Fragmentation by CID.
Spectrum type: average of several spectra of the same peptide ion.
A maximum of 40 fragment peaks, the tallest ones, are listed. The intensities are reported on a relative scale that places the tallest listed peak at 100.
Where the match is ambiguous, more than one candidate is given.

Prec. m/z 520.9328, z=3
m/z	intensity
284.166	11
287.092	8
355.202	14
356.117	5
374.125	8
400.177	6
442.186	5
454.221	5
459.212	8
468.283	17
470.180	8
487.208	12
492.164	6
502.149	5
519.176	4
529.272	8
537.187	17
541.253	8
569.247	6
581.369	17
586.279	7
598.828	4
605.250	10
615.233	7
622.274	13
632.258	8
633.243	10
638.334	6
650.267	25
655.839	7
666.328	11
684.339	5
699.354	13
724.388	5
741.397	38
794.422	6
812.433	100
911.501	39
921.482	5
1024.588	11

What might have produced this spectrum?
YSDGNLVAC[Carbamidomethyl]LLAHK (0.99)

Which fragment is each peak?
- y2, 284.166
- int. DGN, 287.092
- y3, 355.202
- int. SDGN, 374.125
- int. DGNL, 400.177
- y4, 468.283
- b5-H2O, 519.176
- b5, 537.187
- y5, 581.369
- a6, 622.274
- b6-H2O, 632.258
- b6-NH3, 633.243
- b6, 650.267
- y12²⁺, 655.839
- y13²⁺, 699.354
- y6, 741.397
- y7, 812.433
- y8, 911.501
- y9, 1024.588

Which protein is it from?
Sucrose synthase 2 (SUS1, P49036), residues 418 to 431.